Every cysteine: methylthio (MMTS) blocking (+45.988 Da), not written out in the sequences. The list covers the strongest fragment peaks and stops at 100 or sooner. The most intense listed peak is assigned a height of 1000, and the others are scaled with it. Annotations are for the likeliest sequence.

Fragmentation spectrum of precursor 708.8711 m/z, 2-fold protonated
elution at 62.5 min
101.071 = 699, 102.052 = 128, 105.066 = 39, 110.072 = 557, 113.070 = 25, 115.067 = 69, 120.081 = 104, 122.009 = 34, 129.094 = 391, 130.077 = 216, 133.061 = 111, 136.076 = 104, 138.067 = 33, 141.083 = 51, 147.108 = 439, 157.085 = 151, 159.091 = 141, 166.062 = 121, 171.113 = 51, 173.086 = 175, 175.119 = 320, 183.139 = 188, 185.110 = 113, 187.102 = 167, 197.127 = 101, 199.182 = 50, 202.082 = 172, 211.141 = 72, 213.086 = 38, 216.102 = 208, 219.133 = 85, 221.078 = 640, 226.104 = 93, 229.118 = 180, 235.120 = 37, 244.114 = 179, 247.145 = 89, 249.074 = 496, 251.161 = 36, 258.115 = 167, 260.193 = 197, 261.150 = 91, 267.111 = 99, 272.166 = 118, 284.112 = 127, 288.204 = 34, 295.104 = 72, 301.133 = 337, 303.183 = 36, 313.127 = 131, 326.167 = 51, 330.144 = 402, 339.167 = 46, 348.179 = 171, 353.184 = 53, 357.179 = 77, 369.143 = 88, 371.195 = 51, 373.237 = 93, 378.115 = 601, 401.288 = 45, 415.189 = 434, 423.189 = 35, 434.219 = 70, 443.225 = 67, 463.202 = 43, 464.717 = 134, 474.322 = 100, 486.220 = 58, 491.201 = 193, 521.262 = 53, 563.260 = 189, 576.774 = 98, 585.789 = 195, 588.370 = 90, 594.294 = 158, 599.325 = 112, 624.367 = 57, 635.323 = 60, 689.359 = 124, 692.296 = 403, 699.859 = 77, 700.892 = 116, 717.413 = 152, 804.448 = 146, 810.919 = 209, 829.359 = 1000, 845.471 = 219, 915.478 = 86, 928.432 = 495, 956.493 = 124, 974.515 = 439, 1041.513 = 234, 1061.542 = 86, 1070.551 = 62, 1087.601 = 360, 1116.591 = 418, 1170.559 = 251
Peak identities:
101.071  imm(Q)
202.082  b2
260.193  y2
330.144  b3
443.225  b4
474.322  y4
588.370  y5
599.325  y10-H2O++
699.859  precursor-H2O++
717.413  y6
829.359  b7
845.471  y7
956.493  y8-H2O
974.515  y8
1087.601  y9
Proposed sequence: NSQLEQENTLLK (prob. 99%)
Precursor mass error: +1.4 ppm
Intensity explained: 25%
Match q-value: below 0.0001
From protein: TSC22 domain family protein 1 (TSC22D1, Q91012)
Measured neutral mass: 1415.728 Da
Residues the ladder does not order: N1-S2, T9-L10, L11-K12
Probable second peptide in the scan: CVELVHEEMQR (2+), giving y1 175.119, b2 249.074, b3 378.115, y3 434.219, b4 491.201, y4 563.260, y7 928.432, y8 1041.513, y9 1170.559

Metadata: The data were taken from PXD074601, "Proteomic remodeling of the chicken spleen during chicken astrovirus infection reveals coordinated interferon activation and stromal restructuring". Source species: Gallus gallus. Conditions of this sample: strain: specific-pathogen-free White Leghorn; material: spleen; time: 4 days post-infection. Digestion enzyme: trypsin. Source instrument: Q Exactive.